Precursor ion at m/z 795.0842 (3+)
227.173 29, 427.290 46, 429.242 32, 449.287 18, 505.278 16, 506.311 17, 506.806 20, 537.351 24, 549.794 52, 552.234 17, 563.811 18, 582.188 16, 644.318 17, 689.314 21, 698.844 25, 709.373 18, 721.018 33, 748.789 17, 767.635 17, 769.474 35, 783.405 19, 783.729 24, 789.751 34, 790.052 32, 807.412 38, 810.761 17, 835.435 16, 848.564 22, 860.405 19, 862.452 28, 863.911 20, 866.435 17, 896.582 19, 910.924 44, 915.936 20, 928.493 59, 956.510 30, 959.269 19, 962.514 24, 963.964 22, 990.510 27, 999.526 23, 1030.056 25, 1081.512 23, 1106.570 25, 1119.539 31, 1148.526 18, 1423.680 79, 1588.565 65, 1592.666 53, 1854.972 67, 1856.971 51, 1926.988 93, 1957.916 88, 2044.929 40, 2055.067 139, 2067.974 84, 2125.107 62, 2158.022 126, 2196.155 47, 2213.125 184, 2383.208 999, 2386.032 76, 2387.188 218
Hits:
1) GISAGAALMVDRDN(deam)DKNPVVALR: 35%
Assigned peaks:
* 2213.125 = y21
* 2055.067 = y19
* 1926.988 = y17
* 928.493 = y16++
* 990.510 = y18-H2O++
* 999.526 = y18++
* 896.582 = y8
* 709.373 = y20+++
* 563.811 = y10++
* 506.311 = y9++

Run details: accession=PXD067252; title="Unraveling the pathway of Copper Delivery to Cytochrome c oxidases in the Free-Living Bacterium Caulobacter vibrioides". Sample source (organism): Caulobacter vibrioides NA1000. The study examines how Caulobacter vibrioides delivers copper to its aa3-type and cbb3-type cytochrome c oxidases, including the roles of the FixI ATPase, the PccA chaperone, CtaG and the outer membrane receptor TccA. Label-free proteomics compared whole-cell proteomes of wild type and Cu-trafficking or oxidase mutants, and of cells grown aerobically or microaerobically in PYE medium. Conditions of this sample: strain: NA1000; material: whole cells. The peptides result from digestion with trypsin. The mass spectrometer was timsTOF Pro.